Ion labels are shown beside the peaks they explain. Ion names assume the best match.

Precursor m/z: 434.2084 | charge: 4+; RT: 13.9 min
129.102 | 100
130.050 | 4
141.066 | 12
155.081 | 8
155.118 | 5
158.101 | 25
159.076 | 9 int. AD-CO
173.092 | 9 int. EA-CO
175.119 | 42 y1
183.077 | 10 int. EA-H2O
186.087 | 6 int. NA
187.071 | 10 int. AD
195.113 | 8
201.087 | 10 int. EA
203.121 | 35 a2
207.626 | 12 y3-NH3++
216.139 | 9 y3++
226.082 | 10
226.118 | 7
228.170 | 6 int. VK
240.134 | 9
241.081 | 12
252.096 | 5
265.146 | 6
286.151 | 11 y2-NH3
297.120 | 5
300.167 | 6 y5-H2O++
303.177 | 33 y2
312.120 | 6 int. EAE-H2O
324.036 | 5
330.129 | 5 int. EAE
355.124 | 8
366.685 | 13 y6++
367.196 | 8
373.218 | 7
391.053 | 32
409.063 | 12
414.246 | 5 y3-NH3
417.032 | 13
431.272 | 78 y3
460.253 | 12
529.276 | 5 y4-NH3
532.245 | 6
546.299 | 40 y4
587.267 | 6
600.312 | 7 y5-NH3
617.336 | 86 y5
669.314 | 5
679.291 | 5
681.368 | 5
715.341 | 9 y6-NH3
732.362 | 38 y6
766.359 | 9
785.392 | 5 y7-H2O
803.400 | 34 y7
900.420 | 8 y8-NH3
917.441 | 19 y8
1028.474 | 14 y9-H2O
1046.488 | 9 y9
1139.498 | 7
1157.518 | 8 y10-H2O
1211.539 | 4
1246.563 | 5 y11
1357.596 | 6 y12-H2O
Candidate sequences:
* MVKEAEENADADKQR, 99%
PTMs: none | Formula: C69H116N22O28S | Calculated monoisotopic mass: 1732.8050 Da | Intensity explained: 63% | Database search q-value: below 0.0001 | Source protein: Chaperone protein DnaK (dnaK, P05646) | Position in protein: 485-499 | Taxon: Priestia megaterium | Measured neutral mass: 1732.804 Da | Stretches of unproven order: M1-E4, A5-E6

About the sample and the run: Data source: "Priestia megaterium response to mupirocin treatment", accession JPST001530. The origin of the sample is Priestia megaterium NBRC 15308 = ATCC 14581. Conditions of this sample: strain: NBRC 15308 (ATCC 14581). Cleaved with trypsin. Measurements were performed with Q Exactive as the instrument.